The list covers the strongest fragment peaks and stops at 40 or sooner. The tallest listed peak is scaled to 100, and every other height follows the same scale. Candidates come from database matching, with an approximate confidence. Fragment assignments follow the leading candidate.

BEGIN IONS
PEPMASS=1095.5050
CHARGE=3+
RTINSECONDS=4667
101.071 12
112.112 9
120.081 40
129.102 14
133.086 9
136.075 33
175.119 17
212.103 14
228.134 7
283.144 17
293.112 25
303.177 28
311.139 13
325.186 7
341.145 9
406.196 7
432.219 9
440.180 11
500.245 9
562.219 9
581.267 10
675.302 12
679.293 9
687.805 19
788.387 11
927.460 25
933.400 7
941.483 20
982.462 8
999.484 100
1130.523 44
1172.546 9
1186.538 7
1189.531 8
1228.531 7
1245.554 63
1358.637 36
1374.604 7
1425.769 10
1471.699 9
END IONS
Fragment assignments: immonium Q 101.071, immonium F 120.081, immonium Y 136.075, y1 175.119, internal-PN 212.103, internal-NL 228.134, internal-FY-CO 283.144, internal-YE 293.112, y2 303.177, internal-FY 311.139, internal-PNL 325.186, internal-YEI 406.196, y3 432.219, internal-FYE 440.180, y8++ 500.245, b5 562.219, y5 675.302, b12-NH3++ 679.293, b12++ 687.805, y6 788.387, b8 933.400, y8-NH3 982.462, y8 999.484, y9 1130.523, b10 1189.531, y10-NH3 1228.531, y10 1245.554, y11 1358.637, b12 1374.604
Best candidate: ADNNFNKEQQNAFYEILN[Deamidated]MPNLNEEQR
Certainty: 99%
Elemental formula: C140H210N40O50S; Error: +2.8 ppm; Intensity explained: 82%; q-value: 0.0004; Protein match: Immunoglobulin G-binding protein A (spa, P38507); Taxon: Staphylococcus aureus; Precursor neutral mass: 3283.493 Da; Order not shown by the fragments: A1-F5, N6-E8, N11-A12, F13-I16, P20-N21, N23-E24

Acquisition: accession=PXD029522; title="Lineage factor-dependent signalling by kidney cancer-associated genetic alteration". Sample source (organism): Homo sapiens. Protease for the digest: trypsin. The measurements used Q Exactive as the mass spectrometer and HCD for fragmentation.